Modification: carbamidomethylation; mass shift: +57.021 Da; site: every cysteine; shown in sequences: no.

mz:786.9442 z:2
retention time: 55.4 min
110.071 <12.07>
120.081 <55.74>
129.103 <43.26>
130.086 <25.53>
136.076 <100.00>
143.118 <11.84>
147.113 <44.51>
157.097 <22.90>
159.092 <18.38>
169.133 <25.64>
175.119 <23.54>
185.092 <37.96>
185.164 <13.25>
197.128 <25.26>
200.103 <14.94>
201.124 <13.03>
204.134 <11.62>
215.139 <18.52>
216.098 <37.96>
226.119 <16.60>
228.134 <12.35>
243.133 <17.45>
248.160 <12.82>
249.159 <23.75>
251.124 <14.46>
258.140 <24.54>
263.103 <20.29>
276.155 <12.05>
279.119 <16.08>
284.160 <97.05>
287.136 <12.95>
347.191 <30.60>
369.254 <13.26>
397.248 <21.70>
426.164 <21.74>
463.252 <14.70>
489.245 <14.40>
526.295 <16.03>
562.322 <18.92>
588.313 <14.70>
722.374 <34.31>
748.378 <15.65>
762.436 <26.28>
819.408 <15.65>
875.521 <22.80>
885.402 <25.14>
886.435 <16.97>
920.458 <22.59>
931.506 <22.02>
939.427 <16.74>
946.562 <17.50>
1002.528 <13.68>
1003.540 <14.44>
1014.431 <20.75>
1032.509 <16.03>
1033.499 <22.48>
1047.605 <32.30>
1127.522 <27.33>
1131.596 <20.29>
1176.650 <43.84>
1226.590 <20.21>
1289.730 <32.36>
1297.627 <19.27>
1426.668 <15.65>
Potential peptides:
#1 SPVIETAITVVQSTK 0.99
Mods: none
Chemical formula: C69H121N17O24
Monoisotopic mass: 1571.8770 Da
Precursor mass error: -2.0 ppm
Matched intensity: 33%
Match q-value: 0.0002
Precursor neutral mass: 1571.874 Da
Fragment matches:
m/z 129.103: y1-H2O
m/z 130.086: y1-NH3
m/z 147.113: y1
m/z 157.097: a2
m/z 185.092: b2
m/z 248.160: y2
m/z 284.160: b3
m/z 397.248: b4
m/z 463.252: y4
m/z 562.322: y5
m/z 762.436: y7
m/z 875.521: y8
m/z 946.562: y9
m/z 1047.605: y10
m/z 1176.650: y11
m/z 1289.730: y12

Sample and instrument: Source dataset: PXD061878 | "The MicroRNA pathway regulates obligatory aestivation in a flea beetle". The sample under study is from Psylliodes chrysocephalus. The sample: material: whole body, adult females (pool of 4). The digestion used trypsin. Spectra from Q Exactive, fragmentation method HCD.